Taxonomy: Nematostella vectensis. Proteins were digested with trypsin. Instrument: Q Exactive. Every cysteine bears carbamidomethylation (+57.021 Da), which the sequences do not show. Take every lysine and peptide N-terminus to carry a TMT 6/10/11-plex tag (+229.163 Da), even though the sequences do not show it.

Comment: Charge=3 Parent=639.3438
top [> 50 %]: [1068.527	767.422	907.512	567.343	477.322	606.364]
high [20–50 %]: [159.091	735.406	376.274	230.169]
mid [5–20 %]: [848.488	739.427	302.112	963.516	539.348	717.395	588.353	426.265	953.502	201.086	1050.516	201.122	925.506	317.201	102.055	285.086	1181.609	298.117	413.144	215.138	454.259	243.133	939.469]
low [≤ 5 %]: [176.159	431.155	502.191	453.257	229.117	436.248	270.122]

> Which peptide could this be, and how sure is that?
SHIAEWDLEETK, probability 99%

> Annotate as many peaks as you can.
102.055 Imm-E, 159.091 Imm-W, 201.086 internal AE, 201.122 internal DL-CO, 215.138 internal LE-CO, 229.117 internal DL, 230.169 intact tag, 243.133 internal LE, 302.112 internal WD, 317.201 b1, 376.274 y1, 413.144 internal EWD-H2O, 426.265 a2, 431.155 internal EWD, 436.248 b2-H2O, 454.259 b2, 477.322 y2, 502.191 internal AEWD, 539.348 a3, 567.343 b3, 588.353 y3-H2O, 606.364 y3, 717.395 y4-H2O, 735.406 y4, 739.427 a5, 767.422 b5, 848.488 y5, 925.506 a6, 953.502 b6, 963.516 y6, 1050.516 b7-H2O, 1068.527 b7, 1181.609 b8

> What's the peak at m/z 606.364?
m/z 606.364 is due to y3, that is, the last 3 residues (ETK), charge 1+.

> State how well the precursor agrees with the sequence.
m/z (calc) = 639.3437; error = +0.1 ppm.

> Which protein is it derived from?
Uncharacterized protein (NEMVEDRAFT_v1g205949, A7S2W7), residues 77 to 88; it is shared, with other genes numbering 1.